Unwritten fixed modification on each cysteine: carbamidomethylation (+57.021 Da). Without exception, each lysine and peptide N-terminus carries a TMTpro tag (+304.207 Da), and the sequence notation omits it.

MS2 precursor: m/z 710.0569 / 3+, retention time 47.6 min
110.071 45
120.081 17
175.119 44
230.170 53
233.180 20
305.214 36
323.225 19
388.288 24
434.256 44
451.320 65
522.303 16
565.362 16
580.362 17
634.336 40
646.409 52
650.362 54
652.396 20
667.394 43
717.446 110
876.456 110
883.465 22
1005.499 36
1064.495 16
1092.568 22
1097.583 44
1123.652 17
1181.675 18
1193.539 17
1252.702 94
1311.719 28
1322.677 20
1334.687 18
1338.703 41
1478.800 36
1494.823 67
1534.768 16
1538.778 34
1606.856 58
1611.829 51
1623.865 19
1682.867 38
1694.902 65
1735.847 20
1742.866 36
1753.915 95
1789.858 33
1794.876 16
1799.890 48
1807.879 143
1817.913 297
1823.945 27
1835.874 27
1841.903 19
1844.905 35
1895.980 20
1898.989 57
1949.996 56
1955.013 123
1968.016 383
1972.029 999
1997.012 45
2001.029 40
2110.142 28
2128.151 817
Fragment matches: {"175.119": "y1 +R", "522.303": "y4 +FLS", "650.362": "y5 +Q", "876.456": "y7 +PE", "1005.499": "y8 +E", "1494.823": "y10 +GK", "1623.865": "y11 +E", "1694.902": "y12 +A", "434.256": "b1 +E", "634.336": "b3 +AE", "1123.652": "b5 +GK", "1252.702": "b6 +E", "1478.800": "b8 +PE", "1606.856": "b9 +Q", "1753.915": "b10 +F", "2128.151": "p", "120.081": "Imm-F", "305.214": "cleaved tag"}
ID: EAEGKEPEQFLSR, 99%
Monoisotopic mass: 2127.1457 Da
Mass error: +1.5 ppm
Bonds covered: 9 of 12
From protein: IQ calmodulin-binding motif-containing protein 1 (Iqcb1, A0A8I5ZLP5)
Residues: 529-541
Taxon: Rattus norvegicus
Order taken from the database: G4-K5, P7-E8, L11-S12

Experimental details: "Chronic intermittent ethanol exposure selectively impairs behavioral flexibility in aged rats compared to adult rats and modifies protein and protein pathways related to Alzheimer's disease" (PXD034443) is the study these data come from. Sample species: Rattus norvegicus. Recorded for this sample: material: hippocampus; time: young adult (8 weeks old at start); tmt mix: ethanol gavage and water gavage rats; fraction: 17. The proteins underwent trypsin digestion. Measurements were performed with Q Exactive HF as the instrument.